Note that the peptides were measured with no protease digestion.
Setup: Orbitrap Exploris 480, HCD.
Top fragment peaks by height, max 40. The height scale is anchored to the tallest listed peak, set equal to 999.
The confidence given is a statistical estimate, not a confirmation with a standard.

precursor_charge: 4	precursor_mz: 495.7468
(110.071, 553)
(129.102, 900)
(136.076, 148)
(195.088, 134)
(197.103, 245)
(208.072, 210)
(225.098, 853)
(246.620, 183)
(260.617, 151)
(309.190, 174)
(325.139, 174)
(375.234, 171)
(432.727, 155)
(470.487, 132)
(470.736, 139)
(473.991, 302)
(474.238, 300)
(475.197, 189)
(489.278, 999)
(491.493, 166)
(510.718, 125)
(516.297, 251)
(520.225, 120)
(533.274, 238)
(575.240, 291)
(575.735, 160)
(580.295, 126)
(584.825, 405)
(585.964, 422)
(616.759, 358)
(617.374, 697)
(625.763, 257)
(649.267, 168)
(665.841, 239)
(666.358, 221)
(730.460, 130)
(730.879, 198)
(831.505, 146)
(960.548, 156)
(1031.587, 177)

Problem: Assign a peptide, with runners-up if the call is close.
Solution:
  SHGTHEYHAETIKNVRT [99%]

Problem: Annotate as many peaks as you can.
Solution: 110.071 Imm-H | 136.076 Imm-Y | 195.088 int HG | 197.103 a2 | 225.098 b2 | 260.617 b5(2+) | 309.190 y5(2+) | 325.139 b6(2+) | 375.234 y3 | 473.991 y16(4+) | 474.238 y16(4+) isotope | 475.197 b8(2+) | 489.278 y4 | 491.493 p-17(4+) | 510.718 b9(2+) | 516.297 y9(2+) | 520.225 b5 | 533.274 y13(3+) | 575.240 b10(2+) | 584.825 y10(2+) | 585.964 y15(3+) | 616.759 b11-18(2+) | 617.374 y5 | 625.763 b11(2+) | 649.267 b6 | 666.358 y11(2+) | 730.460 y6 | 730.879 y12(2+) | 831.505 y7 | 960.548 y8 | 1031.587 y9